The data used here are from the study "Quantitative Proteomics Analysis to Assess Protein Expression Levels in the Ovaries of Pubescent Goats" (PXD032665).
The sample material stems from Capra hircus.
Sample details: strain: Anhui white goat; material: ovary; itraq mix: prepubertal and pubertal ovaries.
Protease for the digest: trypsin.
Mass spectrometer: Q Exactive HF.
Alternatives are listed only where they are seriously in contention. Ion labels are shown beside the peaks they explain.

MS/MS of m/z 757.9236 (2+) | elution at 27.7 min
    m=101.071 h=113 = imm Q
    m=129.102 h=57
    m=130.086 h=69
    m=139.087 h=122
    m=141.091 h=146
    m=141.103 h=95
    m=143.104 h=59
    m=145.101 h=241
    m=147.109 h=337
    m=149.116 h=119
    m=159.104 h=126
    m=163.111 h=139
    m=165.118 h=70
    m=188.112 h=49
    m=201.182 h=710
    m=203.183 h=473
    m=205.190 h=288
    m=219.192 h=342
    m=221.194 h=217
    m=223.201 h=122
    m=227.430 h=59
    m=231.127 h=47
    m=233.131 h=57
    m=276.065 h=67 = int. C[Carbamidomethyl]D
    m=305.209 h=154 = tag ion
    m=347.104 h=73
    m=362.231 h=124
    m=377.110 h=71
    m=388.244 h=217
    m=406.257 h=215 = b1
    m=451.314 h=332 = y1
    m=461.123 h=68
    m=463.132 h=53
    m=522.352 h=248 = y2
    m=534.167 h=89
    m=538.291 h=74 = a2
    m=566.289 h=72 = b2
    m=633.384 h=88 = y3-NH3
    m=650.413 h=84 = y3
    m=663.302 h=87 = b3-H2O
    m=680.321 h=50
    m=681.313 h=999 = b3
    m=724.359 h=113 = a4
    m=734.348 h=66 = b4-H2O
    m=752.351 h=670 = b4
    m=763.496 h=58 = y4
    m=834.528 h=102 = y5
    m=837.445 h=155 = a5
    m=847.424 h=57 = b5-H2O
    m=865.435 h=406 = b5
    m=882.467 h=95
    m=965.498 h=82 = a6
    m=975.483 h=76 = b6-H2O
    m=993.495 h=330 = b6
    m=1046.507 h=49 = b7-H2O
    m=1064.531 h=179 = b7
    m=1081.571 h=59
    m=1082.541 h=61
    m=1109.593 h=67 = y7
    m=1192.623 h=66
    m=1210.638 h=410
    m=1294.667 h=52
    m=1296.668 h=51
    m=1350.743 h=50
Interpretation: [iTRAQ8plex]-TC[Carbamidomethyl]DALQAK[iTRAQ8plex] (secure)
Modified residues: an iTRAQ 8-plex tag on the N-terminus, carbamidomethylation on C2 and an iTRAQ 8-plex tag on K8 | Theoretical neutral mass: 1513.8384 Da | Mass error: -3.8 ppm | Backbone bonds with an ion: 7 of 7 | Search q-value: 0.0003